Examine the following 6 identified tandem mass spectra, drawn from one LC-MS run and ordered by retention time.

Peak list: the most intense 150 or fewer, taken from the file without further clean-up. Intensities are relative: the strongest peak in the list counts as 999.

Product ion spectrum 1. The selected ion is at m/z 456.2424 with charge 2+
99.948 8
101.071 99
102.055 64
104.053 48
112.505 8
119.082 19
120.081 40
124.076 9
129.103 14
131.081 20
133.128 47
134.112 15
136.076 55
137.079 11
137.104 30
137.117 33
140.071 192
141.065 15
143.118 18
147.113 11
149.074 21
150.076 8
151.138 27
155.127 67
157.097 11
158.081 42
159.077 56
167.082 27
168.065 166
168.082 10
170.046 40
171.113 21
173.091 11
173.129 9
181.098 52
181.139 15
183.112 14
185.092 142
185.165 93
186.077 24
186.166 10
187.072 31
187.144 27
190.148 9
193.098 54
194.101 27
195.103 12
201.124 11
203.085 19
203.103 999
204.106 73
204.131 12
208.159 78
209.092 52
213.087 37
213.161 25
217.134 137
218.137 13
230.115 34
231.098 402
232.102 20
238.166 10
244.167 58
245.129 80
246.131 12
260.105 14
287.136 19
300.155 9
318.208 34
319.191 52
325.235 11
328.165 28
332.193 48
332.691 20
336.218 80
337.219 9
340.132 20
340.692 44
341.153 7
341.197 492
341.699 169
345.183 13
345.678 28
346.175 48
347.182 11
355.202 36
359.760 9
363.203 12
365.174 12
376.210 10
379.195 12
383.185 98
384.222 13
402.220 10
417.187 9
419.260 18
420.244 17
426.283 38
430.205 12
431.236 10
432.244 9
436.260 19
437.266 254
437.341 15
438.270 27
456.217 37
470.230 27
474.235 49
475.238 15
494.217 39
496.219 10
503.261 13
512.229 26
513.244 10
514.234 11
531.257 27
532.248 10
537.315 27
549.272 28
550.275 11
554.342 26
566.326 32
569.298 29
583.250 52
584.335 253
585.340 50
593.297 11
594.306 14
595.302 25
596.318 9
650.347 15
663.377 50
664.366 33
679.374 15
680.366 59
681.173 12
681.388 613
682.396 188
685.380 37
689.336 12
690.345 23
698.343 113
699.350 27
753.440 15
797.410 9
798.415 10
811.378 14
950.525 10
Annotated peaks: 151.138 (y1+ +K(+4)); 208.159 (y2+ +G); 336.218 (y3+ +Q); 437.266 (y4+ +T); 584.335 (y5+ +F); 681.388 (y6+ +P); 341.197 (y6++); 231.098 (b2+ +TE); 133.128 (y1-H2O+); 134.112 (y1-NH3+); 190.148 (y2-H2O+); 318.208 (y3-H2O+); 319.191 (y3-NH3+); 419.260 (y4-H2O+); 420.244 (y4-NH3+); 566.326 (y5-H2O+); 663.377 (y6-H2O+); 664.366 (y6-NH3+); 332.193 (y6-H2O++); 213.087 (b2-H2O+); 203.103 (a2+); 300.155 (a3+); 217.134 (PF-CO internal); 230.115 (TQ internal); 245.129 (PF internal); 287.136 (TQG internal); 328.165 (PFT-H2O internal); 346.175 (PFT internal); 474.235 (PFTQ internal); 531.257 (PFTQG internal); 101.071 (Imm-Q); 102.055 (Imm-E); 120.081 (Imm-F); 204.106 (a2+ isotope); 218.137 (PF-CO internal isotope); 232.102 (b2+ isotope); 246.131 (PF internal isotope); 337.219 (y3+ isotope); 341.699 (y6++ isotope); 347.182 (PFT internal isotope); 438.270 (y4+ isotope); 475.238 (PFTQ internal isotope); 585.340 (y5+ isotope); 682.396 (y6+ isotope)
Ranking:
* TEPFTQGK(+4) 0.99
PTMs: a SILAC label on K8; Precursor error: +0.5 ppm; Share of listed intensity explained: 62%; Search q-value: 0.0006; Precursor neutral mass: 910.470 Da

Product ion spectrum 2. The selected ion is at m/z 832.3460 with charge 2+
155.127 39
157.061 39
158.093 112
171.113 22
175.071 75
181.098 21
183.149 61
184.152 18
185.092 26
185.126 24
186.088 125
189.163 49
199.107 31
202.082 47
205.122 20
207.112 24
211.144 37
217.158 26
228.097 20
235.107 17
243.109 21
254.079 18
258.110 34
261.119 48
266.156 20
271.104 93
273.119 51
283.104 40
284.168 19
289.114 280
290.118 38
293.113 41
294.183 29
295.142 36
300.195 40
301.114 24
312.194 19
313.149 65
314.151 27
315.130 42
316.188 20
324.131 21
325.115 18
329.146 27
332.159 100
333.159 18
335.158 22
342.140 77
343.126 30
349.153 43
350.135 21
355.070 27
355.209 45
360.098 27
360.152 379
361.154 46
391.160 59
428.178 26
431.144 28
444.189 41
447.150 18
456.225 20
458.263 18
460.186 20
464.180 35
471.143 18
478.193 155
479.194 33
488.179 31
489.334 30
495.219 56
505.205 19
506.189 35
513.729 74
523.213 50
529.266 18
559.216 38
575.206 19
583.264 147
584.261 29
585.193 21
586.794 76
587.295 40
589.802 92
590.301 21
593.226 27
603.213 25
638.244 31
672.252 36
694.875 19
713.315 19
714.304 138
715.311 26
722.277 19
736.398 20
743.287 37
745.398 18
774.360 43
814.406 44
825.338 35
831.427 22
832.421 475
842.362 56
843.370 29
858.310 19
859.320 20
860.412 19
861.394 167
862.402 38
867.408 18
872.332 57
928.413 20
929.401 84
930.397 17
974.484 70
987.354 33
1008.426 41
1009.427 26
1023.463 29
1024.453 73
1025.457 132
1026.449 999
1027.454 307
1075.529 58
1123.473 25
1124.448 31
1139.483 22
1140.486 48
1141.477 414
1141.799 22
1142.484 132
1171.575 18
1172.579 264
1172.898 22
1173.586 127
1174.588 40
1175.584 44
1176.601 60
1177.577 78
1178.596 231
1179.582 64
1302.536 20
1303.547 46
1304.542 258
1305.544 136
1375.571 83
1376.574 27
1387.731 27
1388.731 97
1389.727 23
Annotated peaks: 155.127 (y1+ +K[+8.0142]); 284.168 (y2+ +E); 355.209 (y3+ +A); 583.264 (y4+ +C[+125.0477]); 714.304 (y5+ +M); 842.362 (y6+ +Q); 929.401 (y7+ +S); 1026.449 (y8+ +P); 513.729 (y8++); 1141.477 (y9+ +D); 1304.542 (y10+ +Y); 1375.571 (y11+ +A); 175.071 (b2+ +SS); 289.114 (b3+ +N); 360.152 (b4+ +A); 523.213 (b5+ +Y); 638.244 (b6+ +D); 266.156 (y2-H2O+); 825.338 (y6-NH3+); 1123.473 (y9-H2O+); 1124.448 (y9-NH3+); 157.061 (b2-H2O+); 271.104 (b3-H2O+); 342.140 (b4-H2O+); 343.126 (b4-NH3+); 505.205 (b5-H2O+); 506.189 (b5-NH3+); 261.119 (a3+); 332.159 (a4+); 495.219 (a5+); 158.093 (NA-CO internal); 185.092 (PS internal); 186.088 (NA internal); 202.082 (SN internal); 207.112 (AY-CO internal); 235.107 (AY internal); 273.119 (SNA internal); 295.142 (PSQ-H2O internal); 313.149 (PSQ internal); 349.153 (NAY internal); 350.135 (AYD internal); 428.178 (DPSQ internal); 431.144 (MC[+125.0477]A internal); 444.189 (PSQM internal); 464.180 (NAYD internal); 672.252 (PSQMC[+125.0477] internal); 743.287 (PSQMC[+125.0477]A internal); 290.118 (b3+ isotope); 314.151 (PSQ internal isotope); 333.159 (a4+ isotope); 361.154 (b4+ isotope); 715.311 (y5+ isotope); 843.370 (y6+ isotope); 930.397 (y7+ isotope); 1027.454 (y8+ isotope); 1142.484 (y9+ isotope); 1305.544 (y10+ isotope); 1376.574 (y11+ isotope)
Ranking:
* SSNAYDPSQMC[+125.0477]AEK[+8.0142] 0.90
Precursor neutral mass: 1662.677 Da

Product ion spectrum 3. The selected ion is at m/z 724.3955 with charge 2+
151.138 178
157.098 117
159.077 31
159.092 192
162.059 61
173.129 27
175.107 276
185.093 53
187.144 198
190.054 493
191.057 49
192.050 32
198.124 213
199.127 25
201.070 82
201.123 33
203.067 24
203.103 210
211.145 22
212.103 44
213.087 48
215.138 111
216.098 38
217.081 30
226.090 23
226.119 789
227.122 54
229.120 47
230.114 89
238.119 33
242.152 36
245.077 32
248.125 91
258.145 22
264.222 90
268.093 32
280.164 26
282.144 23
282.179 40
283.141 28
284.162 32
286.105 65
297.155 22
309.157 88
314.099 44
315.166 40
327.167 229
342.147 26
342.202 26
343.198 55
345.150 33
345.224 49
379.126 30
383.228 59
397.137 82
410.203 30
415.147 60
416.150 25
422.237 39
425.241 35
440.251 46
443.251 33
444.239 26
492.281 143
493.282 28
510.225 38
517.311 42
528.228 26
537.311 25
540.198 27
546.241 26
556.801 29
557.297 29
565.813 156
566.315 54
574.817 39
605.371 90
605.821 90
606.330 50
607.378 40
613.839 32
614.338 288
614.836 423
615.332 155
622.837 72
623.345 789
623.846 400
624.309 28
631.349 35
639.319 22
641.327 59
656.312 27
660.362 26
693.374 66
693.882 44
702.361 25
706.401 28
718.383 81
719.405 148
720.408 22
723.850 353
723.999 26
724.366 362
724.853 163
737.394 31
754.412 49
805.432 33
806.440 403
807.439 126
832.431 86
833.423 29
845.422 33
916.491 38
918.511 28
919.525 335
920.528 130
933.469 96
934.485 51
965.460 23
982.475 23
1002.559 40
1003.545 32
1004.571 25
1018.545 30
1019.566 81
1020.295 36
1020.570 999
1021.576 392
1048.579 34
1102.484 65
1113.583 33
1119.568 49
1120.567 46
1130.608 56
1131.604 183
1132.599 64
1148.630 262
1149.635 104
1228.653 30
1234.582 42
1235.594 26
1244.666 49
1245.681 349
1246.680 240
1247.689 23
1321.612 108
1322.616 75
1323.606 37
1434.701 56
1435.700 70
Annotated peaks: 151.138 (y1+ +K[+4.0251]); 264.222 (y2+ +L); 492.281 (y3+ +C[+125.0477]); 719.405 (y5+ +NL); 806.440 (y6+ +S); 919.525 (y7+ +L); 1020.570 (y8+ +T); 1148.630 (y9+ +Q); 574.817 (y9++); 1245.681 (y10+ +P); 623.345 (y10++); 203.103 (b2+ +TT); 1002.559 (y8-H2O+); 1003.545 (y8-NH3+); 1131.604 (y9-NH3+); 565.813 (y9-H2O++); 1228.653 (y10-NH3+); 614.338 (y10-H2O++); 614.836 (y10-NH3++); 185.093 (b2-H2O+); 282.144 (b3-H2O+); 410.203 (b4-H2O+); 175.107 (a2+); 173.129 (LS-CO internal); 187.144 (TL-CO internal); 198.124 (PQ-CO internal); 201.123 (LS internal); 212.103 (QT-H2O internal); 215.138 (TL internal); 226.119 (PQ internal); 230.114 (QT internal); 297.155 (LSN-H2O internal); 309.157 (TPQ-H2O internal); 315.166 (LSN internal); 327.167 (TPQ internal); 342.147 (LC[+125.0477] internal); 343.198 (QTL internal); 440.251 (PQTL internal); 641.327 (PQTLSN internal); 199.127 (PQ-CO internal isotope); 227.122 (PQ internal isotope); 493.282 (y3+ isotope); 566.315 (y9-H2O++ isotope); 615.332 (y10-NH3++ isotope); 623.846 (y10++ isotope); 720.408 (y5+ isotope); 807.439 (y6+ isotope); 920.528 (y7+ isotope); 1021.576 (y8+ isotope); 1132.599 (y9-NH3+ isotope); 1149.635 (y9+ isotope); 1246.680 (y10+ isotope); 1247.689 (y10+ 2nd isotope)
Ranking:
* TTPQTLSNLC[+125.0477]LK[+4.0251] 0.90
Precursor neutral mass: 1446.776 Da

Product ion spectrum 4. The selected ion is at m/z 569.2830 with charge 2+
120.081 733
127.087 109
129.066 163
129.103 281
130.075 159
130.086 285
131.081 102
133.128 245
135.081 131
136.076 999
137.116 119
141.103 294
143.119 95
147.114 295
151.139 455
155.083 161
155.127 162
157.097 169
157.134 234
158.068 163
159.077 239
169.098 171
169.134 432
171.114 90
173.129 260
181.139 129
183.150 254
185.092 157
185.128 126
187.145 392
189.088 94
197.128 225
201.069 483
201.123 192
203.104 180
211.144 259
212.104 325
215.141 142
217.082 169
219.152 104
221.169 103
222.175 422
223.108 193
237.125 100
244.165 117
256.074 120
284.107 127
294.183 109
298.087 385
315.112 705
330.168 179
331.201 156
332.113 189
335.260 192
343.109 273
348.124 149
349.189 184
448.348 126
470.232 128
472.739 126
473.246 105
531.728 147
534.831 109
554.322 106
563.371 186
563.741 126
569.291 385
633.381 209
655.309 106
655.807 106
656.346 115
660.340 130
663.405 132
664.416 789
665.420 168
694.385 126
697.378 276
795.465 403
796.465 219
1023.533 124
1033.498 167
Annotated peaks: 151.139 (y1+ +K[+4.0251]); 222.175 (y2+ +A); 335.260 (y3+ +L); 448.348 (y4+ +L); 563.371 (y5+ +D); 664.416 (y6+ +T); 795.465 (y7+ +M); 1023.533 (y8+ +C[+125.0477]); 343.109 (b2+ +NC[+125.0477]); 133.128 (y1-H2O+); 315.112 (a2+); 330.168 (TDL internal); 348.124 (MTD internal); 665.420 (y6+ isotope); 796.465 (y7+ isotope)
Ranking:
* NC[+125.0477]MTDLLAK[+4.0251] 0.90
Precursor neutral mass: 1136.551 Da

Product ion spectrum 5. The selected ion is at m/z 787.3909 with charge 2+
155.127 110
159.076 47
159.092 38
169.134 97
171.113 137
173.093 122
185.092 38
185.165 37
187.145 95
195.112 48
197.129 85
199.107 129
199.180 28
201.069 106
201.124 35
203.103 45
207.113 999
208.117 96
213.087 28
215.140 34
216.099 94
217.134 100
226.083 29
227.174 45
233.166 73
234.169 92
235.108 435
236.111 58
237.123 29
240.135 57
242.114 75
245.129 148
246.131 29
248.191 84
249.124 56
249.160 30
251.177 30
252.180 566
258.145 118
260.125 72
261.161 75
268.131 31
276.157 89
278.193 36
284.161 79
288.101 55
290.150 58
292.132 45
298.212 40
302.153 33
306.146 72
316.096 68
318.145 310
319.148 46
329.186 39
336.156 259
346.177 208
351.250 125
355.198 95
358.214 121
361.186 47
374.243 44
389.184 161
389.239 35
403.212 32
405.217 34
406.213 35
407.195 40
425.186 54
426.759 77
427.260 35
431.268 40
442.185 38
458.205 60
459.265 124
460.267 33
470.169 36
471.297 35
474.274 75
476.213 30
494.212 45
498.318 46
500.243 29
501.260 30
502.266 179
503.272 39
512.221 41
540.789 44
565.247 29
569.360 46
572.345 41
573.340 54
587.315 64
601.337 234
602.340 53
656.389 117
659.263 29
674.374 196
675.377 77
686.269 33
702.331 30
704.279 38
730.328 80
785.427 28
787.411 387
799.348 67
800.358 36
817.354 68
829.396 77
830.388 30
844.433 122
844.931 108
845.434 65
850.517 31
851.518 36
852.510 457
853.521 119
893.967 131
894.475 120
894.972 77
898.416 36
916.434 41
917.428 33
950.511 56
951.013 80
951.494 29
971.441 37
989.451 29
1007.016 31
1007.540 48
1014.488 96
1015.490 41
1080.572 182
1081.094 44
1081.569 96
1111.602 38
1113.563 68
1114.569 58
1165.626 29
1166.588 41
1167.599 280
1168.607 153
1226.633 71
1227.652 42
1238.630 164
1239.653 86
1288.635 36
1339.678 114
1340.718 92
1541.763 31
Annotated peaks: 155.127 (y1+ +K[+8.0142]); 252.180 (y2+ +P); 351.250 (y3+ +V); 498.318 (y4+ +F); 569.360 (y5+ +A); 656.389 (y6+ +S); 852.510 (y8+ +PV); 426.759 (y8++); 1080.572 (y9+ +C[+125.0477]); 540.789 (y9++); 1167.599 (y10+ +S); 1238.630 (y11+ +A); 1339.678 (y12+ +T); 235.108 (b2+ +SF); 336.156 (b3+ +T); 407.195 (b4+ +A); 234.169 (y2-H2O+); 318.145 (b3-H2O+); 389.184 (b4-H2O+); 476.213 (b5-H2O+); 704.279 (b6-H2O+); 207.113 (a2+); 159.076 (AS internal); 169.134 (PV-CO internal); 173.093 (TA internal); 197.129 (PV internal); 240.135 (VSA-H2O internal); 242.114 (TAS-H2O internal); 249.124 (FT internal); 258.145 (VSA internal); 260.125 (TAS internal); 284.161 (PVS internal); 288.101 (SC[+125.0477]-CO internal); 306.146 (SAF internal); 316.096 (SC[+125.0477] internal); 355.198 (PVSA internal); 405.217 (VSAF internal); 425.186 (C[+125.0477]PV internal); 502.266 (PVSAF internal); 512.221 (SC[+125.0477]PV internal); 601.337 (PVSAFV internal); 208.117 (a2+ isotope); 236.111 (b2+ isotope); 319.148 (b3-H2O+ isotope); 427.260 (y8++ isotope); 503.272 (PVSAF internal isotope); 602.340 (PVSAFV internal isotope); 1081.569 (y9+ isotope); 1168.607 (y10+ isotope)
Ranking:
* SFTASC[+125.0477]PVSAFVPK[+8.0142] 0.90
Precursor neutral mass: 1572.767 Da

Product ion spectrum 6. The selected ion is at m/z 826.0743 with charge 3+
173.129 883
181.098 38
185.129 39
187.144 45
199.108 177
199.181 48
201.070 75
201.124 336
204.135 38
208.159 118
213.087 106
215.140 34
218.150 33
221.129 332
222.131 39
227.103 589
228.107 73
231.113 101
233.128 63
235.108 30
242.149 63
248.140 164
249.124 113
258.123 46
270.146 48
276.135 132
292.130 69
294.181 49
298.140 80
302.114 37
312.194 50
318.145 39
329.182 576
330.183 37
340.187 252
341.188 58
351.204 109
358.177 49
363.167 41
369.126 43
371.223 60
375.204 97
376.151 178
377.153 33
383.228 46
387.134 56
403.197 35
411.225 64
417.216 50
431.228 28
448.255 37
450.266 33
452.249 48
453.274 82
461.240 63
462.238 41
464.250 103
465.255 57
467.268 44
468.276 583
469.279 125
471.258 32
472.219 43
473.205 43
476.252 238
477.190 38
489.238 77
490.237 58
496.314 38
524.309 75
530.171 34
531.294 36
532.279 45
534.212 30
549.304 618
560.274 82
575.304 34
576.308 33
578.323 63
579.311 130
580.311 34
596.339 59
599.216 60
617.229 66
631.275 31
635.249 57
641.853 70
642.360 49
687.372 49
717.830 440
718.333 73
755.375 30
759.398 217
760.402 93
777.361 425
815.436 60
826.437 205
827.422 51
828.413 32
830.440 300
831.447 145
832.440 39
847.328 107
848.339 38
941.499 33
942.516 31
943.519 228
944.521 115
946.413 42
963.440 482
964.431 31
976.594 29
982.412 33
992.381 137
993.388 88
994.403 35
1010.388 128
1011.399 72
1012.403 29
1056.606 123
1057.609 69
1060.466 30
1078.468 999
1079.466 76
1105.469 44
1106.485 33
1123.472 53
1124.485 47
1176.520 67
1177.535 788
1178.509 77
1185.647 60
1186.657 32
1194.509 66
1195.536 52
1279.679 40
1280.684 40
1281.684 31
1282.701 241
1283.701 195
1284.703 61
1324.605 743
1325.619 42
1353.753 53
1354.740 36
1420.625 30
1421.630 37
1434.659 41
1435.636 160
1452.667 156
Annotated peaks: 208.159 (y2+ +GK[+4.0251]); 371.223 (y3+ +Y); 468.276 (y4+ +P); 596.339 (y5+ +Q); 759.398 (y6+ +Y); 830.440 (y7+ +A); 943.519 (y8+ +I); 1056.606 (y9+ +I); 1185.647 (y10+ +E); 1282.701 (y11+ +P); 641.853 (y11++); 815.436 (y14++ +YIA); 249.124 (b2+ +TF); 635.249 (b5+ +C[+125.0477]GT); 847.328 (b7+ +PD); 1010.388 (b8+ +Y); 1123.472 (b9+ +I); 1194.509 (b10+ +A); 450.266 (y4-H2O+); 579.311 (y5-NH3+); 231.113 (b2-H2O+); 992.381 (b8-H2O+); 1105.469 (b9-H2O+); 221.129 (a2+); 298.140 (APE internal); 318.145 (PYG internal); 340.187 (PEI internal); 363.167 (AYQ internal); 369.126 (C[+125.0477]GT-H2O internal); 376.151 (PDY internal); 387.134 (C[+125.0477]GT internal); 411.225 (IAPE internal); 453.274 (PEII internal); 476.252 (IAYQ internal); 489.238 (PDYI internal); 524.309 (PEIIA internal); 560.274 (PDYIA internal); 687.372 (PEIIAY internal); 222.131 (a2+ isotope); 341.188 (PEI internal isotope); 377.153 (PDY internal isotope); 469.279 (y4+ isotope); 580.311 (y5-NH3+ isotope); 642.360 (y11++ isotope); 760.402 (y6+ isotope); 831.447 (y7+ isotope); 848.339 (b7+ isotope); 944.521 (y8+ isotope); 993.388 (b8-H2O+ isotope); 1011.399 (b8+ isotope); 1012.403 (b8+ 2nd isotope); 1057.609 (y9+ isotope); 1124.485 (b9+ isotope); 1186.657 (y10+ isotope); 1283.701 (y11+ isotope); 1284.703 (y11+ 2nd isotope)
Ranking:
* TFC[+125.0477]GTPDYIAPEIIAYQPYGK[+4.0251] 0.90
Precursor neutral mass: 2475.201 Da

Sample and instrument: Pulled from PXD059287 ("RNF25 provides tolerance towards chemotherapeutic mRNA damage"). Species of origin: Homo sapiens. The study asks how cells tolerate RNA damage caused by the chemotherapeutic nucleoside analogue azacytidine, and identifies RNF25 as a resistance factor and GCN1/GCN2 as mediators of the integrated stress response. Triple-SILAC-labelled HAP1 cells of different genotypes (control AAVS, RNF25, GCN1 or GCN2 knockout) were treated with cytidine or azacytidine for 4 hours. Labels were pooled, and ubiquitylome (diGly) and phosphoproteome enrichments were analysed. Experimental condition: strain: HAP1; material: cells; dose: 5 µM; time: 4 hours; extract: diGly (ubiquitin remnant) peptide enrichment. Proteins were digested with trypsin. Peptides were fragmented with HCD and the spectra were recorded on Q Exactive Plus.